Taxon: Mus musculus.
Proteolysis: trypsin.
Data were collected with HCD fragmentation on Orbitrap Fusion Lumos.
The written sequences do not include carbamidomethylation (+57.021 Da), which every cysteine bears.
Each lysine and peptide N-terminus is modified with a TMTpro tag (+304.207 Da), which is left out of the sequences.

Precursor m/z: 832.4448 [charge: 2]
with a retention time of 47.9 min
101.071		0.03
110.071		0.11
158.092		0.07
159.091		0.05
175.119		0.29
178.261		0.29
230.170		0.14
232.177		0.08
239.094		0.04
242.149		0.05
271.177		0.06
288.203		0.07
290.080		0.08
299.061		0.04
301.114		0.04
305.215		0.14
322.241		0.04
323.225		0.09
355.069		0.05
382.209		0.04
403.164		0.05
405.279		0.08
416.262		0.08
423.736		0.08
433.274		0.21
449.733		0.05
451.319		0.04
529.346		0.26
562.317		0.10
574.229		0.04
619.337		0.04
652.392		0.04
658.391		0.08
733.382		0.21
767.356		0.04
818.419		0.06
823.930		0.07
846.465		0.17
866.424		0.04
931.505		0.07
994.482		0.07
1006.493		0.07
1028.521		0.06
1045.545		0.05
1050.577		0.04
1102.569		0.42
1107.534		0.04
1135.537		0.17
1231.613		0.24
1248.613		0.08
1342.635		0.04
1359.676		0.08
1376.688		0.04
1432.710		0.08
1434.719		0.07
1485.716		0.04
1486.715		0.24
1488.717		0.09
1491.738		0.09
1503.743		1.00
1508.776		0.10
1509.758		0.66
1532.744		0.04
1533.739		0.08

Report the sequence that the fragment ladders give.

The 2+ precursor ion, m/z 832.4448, has neutral mass 1662.875 Da.

Stepping through the y ions from the C-terminus, beginning from water plus a proton (19.018):
y1 175.119: +156.101 = R
y2 288.203: +113.084 = L/I
y3 416.262: +128.059 = Q
y4 529.346: +113.084 = L/I
y5 658.391: +129.045 = E
y6 818.419: +160.028 = C(+57.02)
y7 931.505: +113.086 = L/I
y8 1045.545: +114.040 = N
y9 1102.569: +57.024 = G
y10 1231.613: +129.044 = E
Subtracting the last y ion from MH+: 432.27 = Q with the terminal +304.21

Start at 1.007 (a proton) and follow the b series from the N-terminus:
b1 433.274: +432.267 = Q with the terminal +304.21
b2 562.317: +129.043 = E
b3 619.337: +57.020 = G
b4 733.382: +114.045 = N
b5 846.465: +113.083 = L/I
b6 1006.493: +160.028 = C(+57.02)
b7 1135.537: +129.044 = E
b8 1248.613: +113.076 = L/I
b9 1376.688: +128.075 = Q
Delta mass, final b ion to full peptide (MH+ minus water): 269.18 = perhaps L/I + R (order unknown)

The peptide assignment is QEGNLCELQIR, for which the calculated mass is 1662.868 Da. The masses do not tell L from I, so that choice is not read from the ladders.

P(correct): 99%
Ion assignments:
101.07 → imm Q
158.09 → y1-NH3
175.12 → y1
242.15 → int(LQ)
271.18 → y2-NH3
288.20 → y2
290.08 → int(CE)
301.11 → int(EGN)
305.22 → cleaved tag
403.16 → int(LCE)
405.28 → a1
416.26 → y3
433.27 → b1
529.35 → y4
562.32 → b2
619.34 → b3
658.39 → y5
733.38 → b4
818.42 → y6
823.93 → precursor-NH3^2
846.47 → b5
931.51 → y7
1006.49 → b6
1028.52 → y8-NH3
1045.55 → y8
1102.57 → y9
1135.54 → b7
1231.61 → y10
1248.61 → b8
1376.69 → b9